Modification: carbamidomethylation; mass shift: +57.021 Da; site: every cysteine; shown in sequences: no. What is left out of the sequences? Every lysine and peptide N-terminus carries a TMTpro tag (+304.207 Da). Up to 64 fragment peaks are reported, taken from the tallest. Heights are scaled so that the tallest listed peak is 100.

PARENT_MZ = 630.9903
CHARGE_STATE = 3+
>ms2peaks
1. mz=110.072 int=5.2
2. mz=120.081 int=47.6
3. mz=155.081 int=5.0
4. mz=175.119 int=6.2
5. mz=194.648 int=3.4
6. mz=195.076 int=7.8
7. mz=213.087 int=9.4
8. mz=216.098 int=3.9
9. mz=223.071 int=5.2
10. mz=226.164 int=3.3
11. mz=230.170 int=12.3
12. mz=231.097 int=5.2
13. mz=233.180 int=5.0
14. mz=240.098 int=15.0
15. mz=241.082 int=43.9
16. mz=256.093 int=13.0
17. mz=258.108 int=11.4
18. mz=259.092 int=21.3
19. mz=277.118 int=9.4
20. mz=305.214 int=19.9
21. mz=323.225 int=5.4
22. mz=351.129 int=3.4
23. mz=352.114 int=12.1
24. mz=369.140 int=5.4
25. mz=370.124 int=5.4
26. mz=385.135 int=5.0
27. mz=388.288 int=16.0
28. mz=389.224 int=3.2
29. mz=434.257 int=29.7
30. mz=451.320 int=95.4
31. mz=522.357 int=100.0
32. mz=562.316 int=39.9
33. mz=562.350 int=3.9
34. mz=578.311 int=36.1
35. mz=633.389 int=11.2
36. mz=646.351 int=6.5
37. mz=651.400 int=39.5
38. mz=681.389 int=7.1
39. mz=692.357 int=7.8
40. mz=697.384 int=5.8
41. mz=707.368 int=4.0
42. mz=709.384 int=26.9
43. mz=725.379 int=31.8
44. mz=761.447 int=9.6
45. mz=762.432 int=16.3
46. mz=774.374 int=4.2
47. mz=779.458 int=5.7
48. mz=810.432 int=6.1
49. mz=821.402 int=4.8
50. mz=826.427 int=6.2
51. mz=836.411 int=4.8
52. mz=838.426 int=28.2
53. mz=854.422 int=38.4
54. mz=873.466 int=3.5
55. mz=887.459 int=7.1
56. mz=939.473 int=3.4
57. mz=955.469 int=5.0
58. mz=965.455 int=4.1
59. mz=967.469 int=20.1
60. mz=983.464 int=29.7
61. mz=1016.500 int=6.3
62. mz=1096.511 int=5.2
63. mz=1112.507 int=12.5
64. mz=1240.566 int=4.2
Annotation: y1 451.320 | y1^2 226.164 | y2 522.357 | y3 651.400 | y4 779.458 | b1 434.257 | b2 562.316 | b3 725.379 | b4 854.422 | b5 983.464 | b6 1112.507 | b7 1240.566 | y3-H2O 633.389 | y4-H2O 761.447 | y4-NH3 762.432 | b3-H2O 707.368 | b4-H2O 836.411 | b5-H2O 965.455 | a3 697.384 | a4 826.427 | a5 955.469 | int. EE-CO 231.097 | int. EQ-H2O 240.098 | int. EE-H2O 241.082 | int. EQ 258.108 | int. EE 259.092 | cleaved tag 305.214
ID: EQYEEEQEAK (prob. 99%)
Mods: only the fixed ones; Molecular formula: C69[13C]14H129N15[15N]4O30; Theoretical neutral mass: 1889.9504 Da; Intensity explained: 63%; Neutral mass: 1889.949 Da

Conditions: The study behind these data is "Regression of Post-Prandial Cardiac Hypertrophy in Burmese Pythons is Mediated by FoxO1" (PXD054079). The sample analysed here came from Python bivittatus. The sample: material: heart ventricle tissue; mixed: pooled feeding timepoints (TMT multiplex). Digestion: trypsin. Data acquired on Q Exactive HF-X. Fragment m/z values are singly charged equivalents where a charge could be assigned, and as recorded otherwise.